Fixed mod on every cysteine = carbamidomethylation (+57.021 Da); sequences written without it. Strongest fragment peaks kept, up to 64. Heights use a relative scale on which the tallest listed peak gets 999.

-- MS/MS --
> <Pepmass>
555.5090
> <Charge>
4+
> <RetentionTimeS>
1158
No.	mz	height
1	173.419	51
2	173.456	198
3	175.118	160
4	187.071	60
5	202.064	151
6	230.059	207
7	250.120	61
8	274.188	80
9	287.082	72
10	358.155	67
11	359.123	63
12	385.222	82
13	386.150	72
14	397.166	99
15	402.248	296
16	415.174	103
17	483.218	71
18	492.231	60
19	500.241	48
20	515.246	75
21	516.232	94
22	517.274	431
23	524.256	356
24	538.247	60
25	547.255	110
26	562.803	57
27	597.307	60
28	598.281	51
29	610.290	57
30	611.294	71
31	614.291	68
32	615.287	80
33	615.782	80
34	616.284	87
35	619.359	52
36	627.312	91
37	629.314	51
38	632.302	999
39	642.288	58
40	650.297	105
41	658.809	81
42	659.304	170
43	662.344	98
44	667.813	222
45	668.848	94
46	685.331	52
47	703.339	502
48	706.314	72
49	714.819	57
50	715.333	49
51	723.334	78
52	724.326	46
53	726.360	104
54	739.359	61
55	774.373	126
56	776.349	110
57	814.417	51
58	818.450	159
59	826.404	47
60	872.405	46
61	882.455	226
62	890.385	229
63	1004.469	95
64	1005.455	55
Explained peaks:
175.118,y1
274.188,y2
402.248,y3
517.274,y4
632.302,y5
703.339,y6
774.373,y7
415.174,b3
629.314,b5
776.349,b6
890.385,b7
615.782,b10++
659.304,b11++
723.334,b12++
385.222,y3-NH3
500.241,y4-NH3
614.291,y5-H2O
685.331,y6-H2O
397.166,b3-H2O
611.294,b5-H2O
650.297,b11-H2O++
714.819,b12-NH3++
250.120,a2
187.071,internal AD
359.123,internal DDQ
627.312,internal PKDSQA
616.284,b10++ isotope
Interpretation: NYHTLM(+15.99)NPKDSQAADDQVR
Conf.: 0.99
Mods: oxidation on M6
Formula: C91H143N29O34S
Precursor error: -0.2 ppm
Protein's organism: Fusobacterium nucleatum
Order taken from the database: N1-H3, T4-L5, P8-D10

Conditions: Organism(s): Fusobacterium nucleatum subsp. nucleatum ATCC 23726. Conditions of this sample: strain: ATCC 23726. Digestion was done with trypsin. Fragmentation was carried out by HCD, with Orbitrap Fusion as the instrument.